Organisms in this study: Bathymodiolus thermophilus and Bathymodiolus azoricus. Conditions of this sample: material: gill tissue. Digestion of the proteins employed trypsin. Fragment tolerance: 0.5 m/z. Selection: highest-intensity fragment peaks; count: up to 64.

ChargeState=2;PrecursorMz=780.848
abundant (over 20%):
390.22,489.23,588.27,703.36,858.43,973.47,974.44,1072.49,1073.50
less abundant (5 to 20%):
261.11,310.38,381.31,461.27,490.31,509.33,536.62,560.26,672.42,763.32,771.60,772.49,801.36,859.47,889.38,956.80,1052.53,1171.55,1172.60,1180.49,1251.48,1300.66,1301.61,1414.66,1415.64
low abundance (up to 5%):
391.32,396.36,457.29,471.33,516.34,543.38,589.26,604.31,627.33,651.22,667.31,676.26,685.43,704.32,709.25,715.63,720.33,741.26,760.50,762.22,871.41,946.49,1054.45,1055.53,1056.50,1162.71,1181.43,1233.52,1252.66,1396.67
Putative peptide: MEEVVDGEYQAYK
Certainty: high
Runners-up: nothing close
Mods: none
Formula: C68H101N15O25S
Intensity explained: 88%
Bond coverage: 11 of 12
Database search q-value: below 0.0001
Stretches of unproven order: M1-E2
Assignments: {"310.38": "y2", "381.31": "y3", "509.33": "y4", "672.42": "y5", "801.36": "y6", "858.43": "y7", "973.47": "y8", "1072.49": "y9", "1171.55": "y10", "1300.66": "y11", "261.11": "b2", "390.22": "b3", "489.23": "b4", "588.27": "b5", "703.36": "b6", "760.50": "b7", "889.38": "b8", "1052.53": "b9", "1180.49": "b10", "1251.48": "b11", "1414.66": "b12", "1054.45": "y9-18", "1055.53": "y9-17", "471.33": "b4-18", "685.43": "b6-18", "871.41": "b8-18", "1233.52": "b11-18", "1396.67": "b12-18", "461.27": "a4", "560.26": "a5", "771.60": "precursor-18^2+", "391.32": "b3 isotope", "490.31": "b4 isotope", "589.26": "b5 isotope", "704.32": "b6 isotope", "859.47": "y7 isotope", "974.44": "y8 isotope", "1056.50": "y9-17 isotope", "1073.50": "y9 isotope", "1172.60": "y10 isotope", "1181.43": "b10 isotope", "1252.66": "b11 isotope", "1301.61": "y11 isotope", "1415.64": "b12 isotope"}